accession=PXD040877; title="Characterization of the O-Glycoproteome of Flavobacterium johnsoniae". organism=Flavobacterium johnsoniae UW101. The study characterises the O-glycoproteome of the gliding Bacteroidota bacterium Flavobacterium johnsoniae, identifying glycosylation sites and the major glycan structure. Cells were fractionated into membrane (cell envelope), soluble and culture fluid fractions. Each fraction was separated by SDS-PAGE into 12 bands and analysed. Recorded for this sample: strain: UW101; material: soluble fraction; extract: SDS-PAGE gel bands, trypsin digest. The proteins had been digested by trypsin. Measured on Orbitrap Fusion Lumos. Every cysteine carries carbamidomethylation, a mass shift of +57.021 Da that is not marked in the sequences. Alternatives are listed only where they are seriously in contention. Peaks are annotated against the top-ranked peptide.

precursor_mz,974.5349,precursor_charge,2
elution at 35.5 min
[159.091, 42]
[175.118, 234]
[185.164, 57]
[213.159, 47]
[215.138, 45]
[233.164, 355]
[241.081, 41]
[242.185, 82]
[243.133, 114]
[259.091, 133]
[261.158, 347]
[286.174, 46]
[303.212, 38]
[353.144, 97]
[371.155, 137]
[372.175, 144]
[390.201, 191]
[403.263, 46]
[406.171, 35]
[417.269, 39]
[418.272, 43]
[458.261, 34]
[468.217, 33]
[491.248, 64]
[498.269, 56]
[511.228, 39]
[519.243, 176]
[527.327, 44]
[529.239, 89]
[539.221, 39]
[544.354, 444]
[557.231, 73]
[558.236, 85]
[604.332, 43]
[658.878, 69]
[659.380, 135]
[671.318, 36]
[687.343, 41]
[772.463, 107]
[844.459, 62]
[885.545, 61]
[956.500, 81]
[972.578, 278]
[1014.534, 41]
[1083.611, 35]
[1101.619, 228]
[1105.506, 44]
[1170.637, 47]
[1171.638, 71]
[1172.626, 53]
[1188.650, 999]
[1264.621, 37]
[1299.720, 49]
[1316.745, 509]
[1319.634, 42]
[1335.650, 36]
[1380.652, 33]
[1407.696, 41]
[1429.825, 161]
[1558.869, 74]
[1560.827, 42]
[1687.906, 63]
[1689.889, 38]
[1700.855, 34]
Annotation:
* 175.12 = y1
* 215.14 = internal LE-CO
* 233.16 = a2
* 241.08 = internal EE-H2O
* 242.19 = internal LK
* 243.13 = internal LE
* 259.09 = internal EE
* 261.16 = b2
* 303.21 = y2
* 372.18 = internal LEE
* 390.20 = b3
* 458.26 = internal ELKS
* 491.25 = a4
* 519.24 = b4
* 527.33 = y4-NH3
* 544.35 = y4
* 658.88 = y11++
* 659.38 = y5
* 772.46 = y6
* 844.46 = y14++
* 885.55 = y7
* 972.58 = y8
* 1083.61 = y9-H2O
* 1101.62 = y9
* 1170.64 = y10-H2O
* 1188.65 = y10
* 1299.72 = y11-NH3
* 1316.75 = y11
* 1429.83 = y12
* 1558.87 = y13
* 1687.91 = y14
Candidate sequences: {"FLEELKSESILDQIKR": "99%"}
Modifications: none
Chemical formula: C87H146N22O28
Explained intensity: 76%
Bonds covered: 13 of 15
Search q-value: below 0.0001
From protein: L-serine dehydratase (Fjoh_4709, A5FAQ3)
Residues: 32-47
Precursor neutral mass: 1947.055 Da